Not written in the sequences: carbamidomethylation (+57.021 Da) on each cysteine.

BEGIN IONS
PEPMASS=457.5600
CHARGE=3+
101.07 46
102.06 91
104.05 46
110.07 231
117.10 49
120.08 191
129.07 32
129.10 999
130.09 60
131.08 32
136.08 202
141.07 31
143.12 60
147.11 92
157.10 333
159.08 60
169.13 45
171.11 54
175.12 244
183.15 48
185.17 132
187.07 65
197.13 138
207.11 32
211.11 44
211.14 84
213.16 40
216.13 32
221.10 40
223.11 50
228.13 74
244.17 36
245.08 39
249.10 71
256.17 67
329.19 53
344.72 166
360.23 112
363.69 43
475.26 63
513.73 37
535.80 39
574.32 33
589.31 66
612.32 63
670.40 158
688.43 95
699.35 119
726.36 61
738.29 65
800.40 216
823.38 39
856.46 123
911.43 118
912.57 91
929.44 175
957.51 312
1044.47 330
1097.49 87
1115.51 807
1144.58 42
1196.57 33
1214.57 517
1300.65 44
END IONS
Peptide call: [Carbamyl]-IVADETSHDGKR, probability 80%
Labelled peaks: 102.06 imm. E, 110.07 imm. H, 129.10 a1, 143.12 int VA-CO, 157.10 b1, 159.08 int AD-CO, 171.11 int VA, 175.12 y1, 187.07 int AD, 245.08 int DE, 256.17 b2, 360.23 y3, 475.26 y4, 513.73 y9-H2O++, 612.32 y5, 699.35 y6, 800.40 y7, 911.43 y8-H2O, 929.44 y8, 1044.47 y9, 1097.49 y10-H2O, 1115.51 y10, 1214.57 y11

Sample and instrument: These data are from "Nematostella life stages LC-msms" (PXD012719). The sample was sourced from Nematostella vectensis. Digestion: trypsin. The mass spectrometer was Q Exactive. The software merged each recognised isotope cluster into one peak at charge 1.